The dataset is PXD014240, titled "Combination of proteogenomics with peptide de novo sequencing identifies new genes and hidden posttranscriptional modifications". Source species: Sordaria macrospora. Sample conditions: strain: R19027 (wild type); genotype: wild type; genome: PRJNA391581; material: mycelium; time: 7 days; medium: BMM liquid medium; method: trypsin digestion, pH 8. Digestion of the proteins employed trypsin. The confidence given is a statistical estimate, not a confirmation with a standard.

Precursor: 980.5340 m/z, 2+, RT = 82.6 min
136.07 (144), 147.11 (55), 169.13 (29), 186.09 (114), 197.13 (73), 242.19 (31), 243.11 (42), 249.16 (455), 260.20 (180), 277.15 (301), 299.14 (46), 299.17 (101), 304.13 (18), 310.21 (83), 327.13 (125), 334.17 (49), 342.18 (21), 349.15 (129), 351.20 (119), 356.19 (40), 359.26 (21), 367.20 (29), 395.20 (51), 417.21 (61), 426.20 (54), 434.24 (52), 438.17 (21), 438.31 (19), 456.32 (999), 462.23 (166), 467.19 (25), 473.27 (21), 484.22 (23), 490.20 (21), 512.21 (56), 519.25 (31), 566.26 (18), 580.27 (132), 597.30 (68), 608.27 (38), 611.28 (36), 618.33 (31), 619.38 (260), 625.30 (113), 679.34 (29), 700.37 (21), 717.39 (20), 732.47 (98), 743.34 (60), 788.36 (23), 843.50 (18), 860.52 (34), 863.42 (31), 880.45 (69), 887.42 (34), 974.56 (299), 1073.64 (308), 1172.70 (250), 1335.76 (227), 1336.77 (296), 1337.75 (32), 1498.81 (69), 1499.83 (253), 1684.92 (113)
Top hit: YLGQYYVVNQLYPVLK (99%)
Chemical formula: C96H142N20O24
Calculated mass: 1959.0506 Da
Mass error: +1.5 ppm
Intensity explained: 79%
Cleavages seen: 14 of 15
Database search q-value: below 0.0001
Organism: Sordaria macrospora
Observed mass: 1959.053 Da
Annotation:
147.11: y1
169.13: internal-PV-CO
186.09: internal-GQ
197.13: internal-PV
242.19: y2-H2O
243.11: internal-NQ
249.16: a2
260.20: y2
277.15: b2
299.14: internal-YY-CO
299.17: internal-LGQ
310.21: internal-PVL
327.13: internal-YY
334.17: b3
342.18: internal-VNQ
349.15: internal-GQY
356.19: internal-NQL
359.26: y3
426.20: internal-YYV
434.24: a4
438.31: y4-H2O
456.32: y4
462.23: b4
473.27: internal-LYPV
512.21: internal-GQYY
519.25: internal-NQLY
597.30: a5
608.27: b5-NH3
619.38: y5
625.30: b5
732.47: y6
788.36: b6
843.50: y7-NH3
860.52: y7
887.42: b7
974.56: y8
1073.64: y9
1172.70: y10
1335.76: y11
1336.77: y11 iso1